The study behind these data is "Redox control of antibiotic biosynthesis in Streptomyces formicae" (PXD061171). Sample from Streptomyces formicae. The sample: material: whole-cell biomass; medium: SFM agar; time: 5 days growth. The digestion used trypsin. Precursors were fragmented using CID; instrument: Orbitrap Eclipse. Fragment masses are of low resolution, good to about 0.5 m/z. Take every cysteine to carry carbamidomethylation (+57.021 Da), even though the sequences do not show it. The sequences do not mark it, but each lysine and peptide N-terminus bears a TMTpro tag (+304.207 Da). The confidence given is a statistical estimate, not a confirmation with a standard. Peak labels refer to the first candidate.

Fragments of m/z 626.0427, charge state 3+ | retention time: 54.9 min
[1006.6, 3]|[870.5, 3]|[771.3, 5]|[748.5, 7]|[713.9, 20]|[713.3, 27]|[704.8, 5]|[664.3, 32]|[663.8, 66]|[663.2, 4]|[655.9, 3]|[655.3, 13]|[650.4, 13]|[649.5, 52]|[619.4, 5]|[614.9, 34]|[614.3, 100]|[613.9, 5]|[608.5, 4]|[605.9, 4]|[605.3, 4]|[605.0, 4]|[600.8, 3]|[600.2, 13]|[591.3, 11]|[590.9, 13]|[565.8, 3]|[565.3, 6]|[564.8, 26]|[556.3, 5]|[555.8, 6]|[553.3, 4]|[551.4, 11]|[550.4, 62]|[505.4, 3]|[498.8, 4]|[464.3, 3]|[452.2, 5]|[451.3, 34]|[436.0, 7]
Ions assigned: y1 (451.3), y2 (550.4), y3 (649.5), y4 (748.5), y7 (1006.6), b4 (771.3), b5 (870.5), b5²⁺ (436.0), b6²⁺ (464.3), b8²⁺ (564.8), b9²⁺ (614.3), b10²⁺ (663.8), b11²⁺ (713.9), y1 iso1 (452.2), y2 iso1 (551.4), y3 iso1 (650.4)
Peptide candidates:
1. EHTVVGSNVVVK	99%
Calculated monoisotopic mass: 1875.1075 Da | Explained intensity: 66% | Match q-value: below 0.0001 | Neutral mass: 1875.106 Da